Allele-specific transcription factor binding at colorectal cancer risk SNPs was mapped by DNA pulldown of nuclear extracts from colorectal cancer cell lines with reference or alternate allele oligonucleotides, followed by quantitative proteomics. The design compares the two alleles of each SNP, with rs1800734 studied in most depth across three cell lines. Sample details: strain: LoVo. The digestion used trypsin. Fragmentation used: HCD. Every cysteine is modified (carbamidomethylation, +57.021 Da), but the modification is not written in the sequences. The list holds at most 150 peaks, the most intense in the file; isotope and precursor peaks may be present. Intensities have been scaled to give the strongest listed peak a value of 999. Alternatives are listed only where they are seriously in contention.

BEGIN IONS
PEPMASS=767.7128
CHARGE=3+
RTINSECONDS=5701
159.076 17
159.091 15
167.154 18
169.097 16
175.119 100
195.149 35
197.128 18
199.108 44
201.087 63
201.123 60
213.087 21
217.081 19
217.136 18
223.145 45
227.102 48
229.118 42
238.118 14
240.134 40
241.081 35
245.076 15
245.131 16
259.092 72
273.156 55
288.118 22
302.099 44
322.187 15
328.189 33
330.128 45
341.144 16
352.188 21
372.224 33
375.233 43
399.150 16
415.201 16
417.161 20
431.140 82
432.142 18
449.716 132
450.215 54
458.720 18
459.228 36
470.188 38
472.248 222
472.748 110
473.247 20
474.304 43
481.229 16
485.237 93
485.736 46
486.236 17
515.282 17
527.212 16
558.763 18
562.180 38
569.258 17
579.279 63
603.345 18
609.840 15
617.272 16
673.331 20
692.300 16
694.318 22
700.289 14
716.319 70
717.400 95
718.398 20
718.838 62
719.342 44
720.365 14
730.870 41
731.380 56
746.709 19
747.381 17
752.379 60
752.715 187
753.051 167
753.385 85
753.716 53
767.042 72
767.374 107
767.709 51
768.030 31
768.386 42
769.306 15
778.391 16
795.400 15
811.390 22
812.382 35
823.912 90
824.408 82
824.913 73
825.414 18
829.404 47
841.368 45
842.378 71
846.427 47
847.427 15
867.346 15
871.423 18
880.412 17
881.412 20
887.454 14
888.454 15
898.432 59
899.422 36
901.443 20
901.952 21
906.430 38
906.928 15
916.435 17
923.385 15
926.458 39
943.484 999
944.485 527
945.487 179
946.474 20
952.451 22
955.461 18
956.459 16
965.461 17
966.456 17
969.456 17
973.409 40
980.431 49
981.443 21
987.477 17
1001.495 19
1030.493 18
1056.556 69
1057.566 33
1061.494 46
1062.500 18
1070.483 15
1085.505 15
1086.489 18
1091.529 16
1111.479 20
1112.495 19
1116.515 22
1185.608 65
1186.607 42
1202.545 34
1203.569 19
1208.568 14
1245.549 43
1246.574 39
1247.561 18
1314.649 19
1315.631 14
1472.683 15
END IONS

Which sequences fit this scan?
(carb)-TKVGDGDLSAEEIPENEVSLR
Match confidence: near certain, 99%
Other contenders: n/a

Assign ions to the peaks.
943.484 -> y8, 944.485 -> y8 isotope, 472.248 -> y8 2+, 945.487 -> y8 2nd isotope, 449.716 -> b9-H2O 2+, 472.748 -> y8 2+ isotope, 175.119 -> y1, 717.400 -> y6, 485.237 -> b10-H2O 2+, 259.092 -> int. EE, 716.319 -> b7, 1056.556 -> y9, 1185.608 -> y10, 201.087 -> int. AE, 201.123 -> int. LS, 898.432 -> b9-H2O, 273.156 -> b2, 450.215 -> b9-H2O 2+ isotope, 767.709 -> precursor 3+, 227.102 -> int. PE, 846.427 -> y7, 829.404 -> b8, 485.736 -> b10-H2O 2+ isotope, 330.128 -> int. AEE, 841.368 -> b16-NH3 2+, 199.108 -> int. PE-CO, 474.304 -> y4, 1245.549 -> b12, 375.233 -> y3, 229.118 -> int. DL, 1186.607 -> y10 isotope, 926.458 -> y8-NH3, 470.188 -> int. PENE, 899.422 -> b9-NH3, 241.081 -> int. EE-H2O, 812.382 -> b8-NH3, 372.224 -> b3, 1057.566 -> y9 isotope, 288.118 -> int. SAE, 811.390 -> b8-H2O, 1116.515 -> b11, 718.398 -> y6 isotope, 417.161 -> int. SAEE, 473.247 -> y8 2+ 2nd isotope, 1314.649 -> y11, 558.763 -> b11 2+, 458.720 -> b9 2+, 603.345 -> y5, 987.477 -> b10, 159.076 -> int. SA, 969.456 -> b10-H2O, 916.435 -> b9, 486.236 -> b10-H2O 2+ 2nd isotope, 569.258 -> int. PENEV, 965.461 -> y18 2+, 341.144 -> int. PEN, 415.201 -> b8 2+, 847.427 -> y7 isotope

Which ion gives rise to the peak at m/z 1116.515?
m/z 1116.515 is assigned as b11, that is, the first 11 residues (TKVGDGDLSAE), charge 1+.

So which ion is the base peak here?
At m/z 943.484 the ion is y8, which denotes the last 8 residues (PENEVSLR), charge 1+.

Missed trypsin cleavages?
1 in total, after K2.

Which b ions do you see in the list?
b2, b3, b7, b8, b9, b10, b11 and b12.